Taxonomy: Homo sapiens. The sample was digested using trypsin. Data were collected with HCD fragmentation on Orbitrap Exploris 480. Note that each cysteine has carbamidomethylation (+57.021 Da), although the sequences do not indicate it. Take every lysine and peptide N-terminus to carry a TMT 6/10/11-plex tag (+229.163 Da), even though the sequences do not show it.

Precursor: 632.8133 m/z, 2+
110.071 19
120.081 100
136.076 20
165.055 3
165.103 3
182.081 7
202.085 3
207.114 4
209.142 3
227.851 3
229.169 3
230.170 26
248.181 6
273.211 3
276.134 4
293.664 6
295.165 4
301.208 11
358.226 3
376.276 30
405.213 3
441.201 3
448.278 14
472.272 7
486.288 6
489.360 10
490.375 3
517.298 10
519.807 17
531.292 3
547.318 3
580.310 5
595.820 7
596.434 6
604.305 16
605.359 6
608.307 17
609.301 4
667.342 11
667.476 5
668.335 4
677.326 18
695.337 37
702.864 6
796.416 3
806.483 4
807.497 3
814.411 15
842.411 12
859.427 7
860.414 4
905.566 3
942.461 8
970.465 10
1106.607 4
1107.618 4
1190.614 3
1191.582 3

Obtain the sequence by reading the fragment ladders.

Precursor (2+) at m/z 632.8133: neutral mass 1263.612 Da.

b ladder, starting at 1.007 for a proton, read from the N-terminus:
b1 301.208: +300.201 = A with the terminal +229.16
b2 448.278: +147.070 = F
b3 608.307: +160.029 = C(+57.02)
b4 695.337: +87.030 = S
b5 842.411: +147.074 = F
b6 970.465: +128.054 = Q
MH+ less water exceeds the last b ion by 276.14, corresponding to a mass that would fit L/I + Y

These singly charged ions give only part of the sequence: AFCSFQ<276.14>.

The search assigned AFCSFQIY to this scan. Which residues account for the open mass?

276.14: IY, 276.147 by calculation
Total: 1263.616 Da calculated, 1263.612 Da from the precursor.

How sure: firm
Explained peaks: 182.081 -> y1; 295.165 -> y2; 301.208 -> b1; 448.278 -> b2; 608.307 -> b3; 695.337 -> b4; 842.411 -> b5; 970.465 -> b6; 405.213 -> y3-H2O; 677.326 -> b4-H2O; 273.211 -> a1; 580.310 -> a3; 667.342 -> a4; 814.411 -> a5; 276.134 -> internal FQ; 120.081 -> Imm-F; 136.076 -> Imm-Y; 230.170 -> whole tag